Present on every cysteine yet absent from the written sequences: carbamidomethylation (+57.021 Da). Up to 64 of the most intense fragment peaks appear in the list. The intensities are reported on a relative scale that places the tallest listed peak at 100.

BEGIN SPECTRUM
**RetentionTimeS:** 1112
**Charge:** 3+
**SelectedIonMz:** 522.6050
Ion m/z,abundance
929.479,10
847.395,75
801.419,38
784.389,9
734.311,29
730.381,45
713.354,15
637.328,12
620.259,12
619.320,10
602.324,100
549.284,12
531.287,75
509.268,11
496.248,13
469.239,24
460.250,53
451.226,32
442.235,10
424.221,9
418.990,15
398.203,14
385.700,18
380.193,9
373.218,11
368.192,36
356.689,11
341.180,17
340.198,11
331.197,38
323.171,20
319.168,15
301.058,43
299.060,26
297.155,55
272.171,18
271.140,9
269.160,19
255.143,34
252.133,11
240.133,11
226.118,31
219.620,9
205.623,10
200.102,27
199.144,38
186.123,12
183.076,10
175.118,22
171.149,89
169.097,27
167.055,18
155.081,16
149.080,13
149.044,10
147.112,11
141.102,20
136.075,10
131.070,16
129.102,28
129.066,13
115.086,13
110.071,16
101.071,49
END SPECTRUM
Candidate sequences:
1. AGPAATPAQAQAASTPR, 99%
Modifications: none; Monoisotopic mass: 1564.7958 Da; Mass error: -1.7 ppm; Precursor neutral mass: 1564.793 Da; Residues whose order the peaks leave open: A1-G2, P7-A8
Ions assigned:
602.324 → y6
531.287 → y5
297.155 → b4
460.250 → y4
101.071 → a2
730.381 → y7
801.419 → y8
368.192 → b5
255.143 → y2-NH3
451.226 → b6-H2O
226.118 → b3
200.102 → int. AQ
169.097 → int. PA
469.239 → b6
175.118 → y1
141.102 → int. PA-CO
269.160 → a4
272.171 → y2
341.180 → int. PAAT
155.081 → int. GP
713.354 → y7-NH3
398.203 → int. TPAQ
496.248 → int. PAQAQ
129.066 → b2
637.328 → b8
549.284 → y11++
240.133 → int. PAA
356.689 → y7-H2O++
340.198 → a5
509.268 → int. PAATPA
373.218 → y3
929.479 → y9
442.235 → y4-H2O
619.320 → b8-H2O
271.140 → int. AQA
784.389 → y8-NH3

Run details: Organism(s): Homo sapiens. Sample details: run type: fraction series; strain: MHCC97H; material: cells; health: hepatocellular carcinoma; method: Q Exactive, data-dependent LC-MS/MS. Fragment ions were generated by HCD.